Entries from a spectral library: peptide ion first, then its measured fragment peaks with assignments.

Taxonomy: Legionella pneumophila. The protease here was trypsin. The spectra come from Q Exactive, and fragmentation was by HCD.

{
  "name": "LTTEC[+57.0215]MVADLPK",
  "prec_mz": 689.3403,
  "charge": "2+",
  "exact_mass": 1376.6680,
  "mass": [101.071,110.072,120.081,129.102,130.086,133.043,136.076,142.123,147.113,157.133,166.086,169.134,171.149,175.119,182.081,185.092,185.128,187.144,188.071,197.128,199.180,203.103,205.097,212.662,212.670,212.676,215.139,226.155,227.175,230.113,231.097,244.165,245.128,246.127,274.122,292.129,298.176,302.362,306.144,313.187,320.124,344.119,357.122,357.249,373.187,403.161,421.172,472.276,475.241,487.233,514.193,543.313,559.254,574.309,577.210,642.382,702.368,773.423,803.416,933.453,992.432,1062.496,1105.516,1163.544],
  "ab": [335,129,999,303,110,117,304,148,196,188,140,110,103,196,127,161,212,475,291,310,280,268,236,133,146,148,374,122,121,103,218,681,123,384,191,138,212,227,118,749,158,99,129,265,229,149,116,107,962,148,107,352,114,762,112,218,566,321,653,500,193,237,157,319],
  "ann": ["","","","y1-18","y1-17","C(cam) immonium","","","y1","","","","","","","","","a2","","b2-18","","","","","","","b2","y2-18","","","","y2","","","","","b3-18","","","","","","","y3","","","","y4","","","","y5","","","","y6","","y7","","y8","","y9","","y10"]
}
Confidence in the match: confident, 99%